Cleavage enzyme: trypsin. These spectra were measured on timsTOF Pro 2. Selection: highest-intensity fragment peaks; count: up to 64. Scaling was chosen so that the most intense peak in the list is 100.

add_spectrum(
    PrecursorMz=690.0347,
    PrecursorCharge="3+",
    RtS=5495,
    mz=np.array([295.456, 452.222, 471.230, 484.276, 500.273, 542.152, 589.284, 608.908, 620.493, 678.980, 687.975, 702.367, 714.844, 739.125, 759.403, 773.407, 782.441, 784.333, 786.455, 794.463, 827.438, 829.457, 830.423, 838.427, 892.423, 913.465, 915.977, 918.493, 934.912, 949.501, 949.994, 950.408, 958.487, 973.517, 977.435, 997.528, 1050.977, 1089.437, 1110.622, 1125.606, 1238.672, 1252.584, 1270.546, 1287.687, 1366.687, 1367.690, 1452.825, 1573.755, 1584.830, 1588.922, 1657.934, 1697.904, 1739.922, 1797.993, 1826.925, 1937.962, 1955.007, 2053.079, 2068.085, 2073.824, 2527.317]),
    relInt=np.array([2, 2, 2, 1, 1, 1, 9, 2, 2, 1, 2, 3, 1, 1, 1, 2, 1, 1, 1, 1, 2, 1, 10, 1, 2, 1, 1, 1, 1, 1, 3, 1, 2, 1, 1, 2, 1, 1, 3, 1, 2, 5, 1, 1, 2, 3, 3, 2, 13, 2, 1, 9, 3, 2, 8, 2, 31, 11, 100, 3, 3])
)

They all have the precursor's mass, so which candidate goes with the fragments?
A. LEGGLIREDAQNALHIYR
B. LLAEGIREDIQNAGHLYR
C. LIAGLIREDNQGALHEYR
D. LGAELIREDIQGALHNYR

Option D: LGAELIREDIQGALHNYR. Matched fragment ions of the b and y series: 2 for A, 8 for B, 1 for C and 15 for D.

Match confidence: 99%
Annotation: y3 = 452.222; y8-NH3 2+ = 471.230; b5 = 484.276; y4 = 589.284; y5 = 702.367; y6 = 773.407; y7 = 830.423; y16 2+ = 949.501; y8 = 958.487; b9 = 997.528; b10 = 1110.622; b11 = 1238.672; y13 = 1584.830; y14 = 1697.904; y15 = 1826.925; y17-NH3 = 1937.962; y17 = 1955.007; parent = 2068.085